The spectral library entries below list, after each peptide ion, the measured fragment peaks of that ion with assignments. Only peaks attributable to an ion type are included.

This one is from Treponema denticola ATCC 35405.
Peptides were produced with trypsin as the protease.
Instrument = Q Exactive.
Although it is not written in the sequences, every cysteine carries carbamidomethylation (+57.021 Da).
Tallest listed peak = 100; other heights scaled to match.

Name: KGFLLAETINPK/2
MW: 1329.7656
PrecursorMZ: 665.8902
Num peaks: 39
120.081 22 F immonium
129.102 95 y1-H2O
130.086 16 y1-NH3
147.113 36 y1
169.097 8 b2-NH3
185.129 5 internal LA
186.123 8 b2
201.087 5 internal AE
205.097 8 internal GF
226.155 24 y2-H2O
228.134 7 internal IN
233.165 6 internal FL-CO
244.165 100 y2
261.158 15 internal FL
284.124 9 internal AET-H2O
302.135 11 internal AET
315.181 15 b3-H2O
316.163 8 b3-NH3
318.181 16 internal GFL
329.182 6 internal TIN
333.192 14 b3
341.181 23 y3-NH3
358.209 33 y3
415.219 7 internal LAET
418.281 18 a4
446.275 21 b4
471.291 6 y4
531.365 13 a5
559.362 11 b5
572.341 11 y5
701.381 9 y6
759.439 9 b7
772.419 23 y7
842.477 9 b8-H2O
860.487 12 b8
885.504 19 y8
998.586 7 y9
1087.612 6 b10
1202.682 6 y11
Certainty: 99%

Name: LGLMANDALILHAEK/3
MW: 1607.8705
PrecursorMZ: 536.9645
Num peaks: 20
129.102 100 y1-H2O
130.069 20 y2-NH3++
130.086 46 y1-NH3
143.118 36 a2
147.113 53 y1
171.113 43 b2
258.144 26 y2-H2O
284.198 26 b3
301.113 43 internal AND
302.152 14 internal GLM
322.187 16 internal LHA
347.192 33 y3
364.234 14 internal ILH
484.251 48 y4
597.335 51 y5
710.420 37 y6
823.504 22 y7
894.539 25 y8
1009.570 14 y9
1194.646 14 y11
Certainty: 99%

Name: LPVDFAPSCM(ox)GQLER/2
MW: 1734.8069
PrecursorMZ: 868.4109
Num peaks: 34
120.081 8 F immonium
175.119 17 y1
183.149 20 a2
211.144 26 b2
292.202 4 b3-H2O
304.162 3 y2
310.213 4 b3
312.155 61 internal PVD
334.140 8 internal DFA
362.172 3 internal VDF
425.239 18 b4
459.224 17 internal PVDF
530.262 12 internal PVDFA
544.314 11 a5
547.242 6 y9++
572.309 4 b5
602.326 5 y5
615.352 7 a6
643.345 3 b6
685.365 3 y6-CH4SO
845.395 3 y7-CH4SO
932.423 6 y8-CH4SO
996.427 4 y8
1029.478 100 y9-CH4SO
1075.457 3 y9-H2O
1093.476 36 y9
1100.515 31 y10-CH4SO
1164.515 10 y10
1247.582 24 y11-CH4SO
1311.581 5 y11
1362.610 25 y12-CH4SO
1426.609 7 y12
1461.680 14 y13-CH4SO
1525.681 3 y13
Certainty: 99%

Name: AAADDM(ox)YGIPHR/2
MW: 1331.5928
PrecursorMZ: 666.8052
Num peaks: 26
136.076 34 Y immonium
143.082 39 b2
158.093 6 y1-NH3
175.119 55 y1
187.072 4 internal AD
214.118 6 b3
235.120 10 internal PH
258.109 4 internal AAD
263.070 7 internal DM(ox)
295.151 4 y2-NH3
302.099 10 internal ADD
311.105 3 internal M(ox)Y
312.182 7 y2
378.097 7 internal DDM(ox)
391.221 4 y3-H2O
392.204 19 y3-NH3
409.230 100 y3
449.135 3 internal ADDM(ox)
522.315 8 y4
579.336 35 y5
742.400 23 y6
825.440 16 y7-CH4SO
889.438 4 y7
940.462 15 y8-CH4SO
1055.489 13 y9-CH4SO
1126.526 9 y10-CH4SO
Certainty: 99%

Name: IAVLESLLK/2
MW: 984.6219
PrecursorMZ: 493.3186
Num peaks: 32
129.102 27 y1-H2O
130.086 11 y1-NH3
143.118 10 internal AV-CO
147.113 29 y1
157.134 93 a2
171.113 13 internal AV
173.128 9 internal SL-CO
185.128 100 b2
185.165 39 internal VL-CO
199.071 7 internal ES-H2O
201.123 14 internal SL
213.160 24 internal VL
215.138 2 internal LE-CO
217.081 5 internal ES
242.186 8 y2-H2O
243.134 20 internal LE
260.196 40 y2
284.196 15 b3
312.155 38 internal LES-H2O
314.207 6 internal SLL
330.165 42 internal LES
342.203 9 internal VLE
373.280 13 y3
429.233 13 internal VLES
443.250 14 internal LESL
460.313 31 y4
571.346 7 y5-H2O
589.355 30 y5
595.347 6 b6-H2O
702.438 43 y6
801.506 32 y7
872.542 26 y8
Certainty: 99%

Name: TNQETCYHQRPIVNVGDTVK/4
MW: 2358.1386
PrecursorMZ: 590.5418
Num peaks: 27
129.102 73 y1-H2O
130.086 79 y1-NH3
133.043 15 C(cam) immonium
136.076 29 Y immonium
147.113 100 y1
188.103 10 a2
198.087 11 b2-H2O
199.071 26 b2-NH3
214.120 10 internal VN
216.098 38 b2
246.181 27 y2
258.108 13 internal QE
262.085 11 internal TC
274.103 10 internal GDT
347.229 33 y3
462.259 9 y4
519.277 35 y5
618.350 12 y6
629.657 12 y16+++
663.382 24 y12++
731.910 28 y13++
813.446 19 y14++
831.460 9 y8
893.456 10 y15++
893.957 13 y15++ M+1
943.980 11 y16++
1041.594 12 y10
Certainty: 99%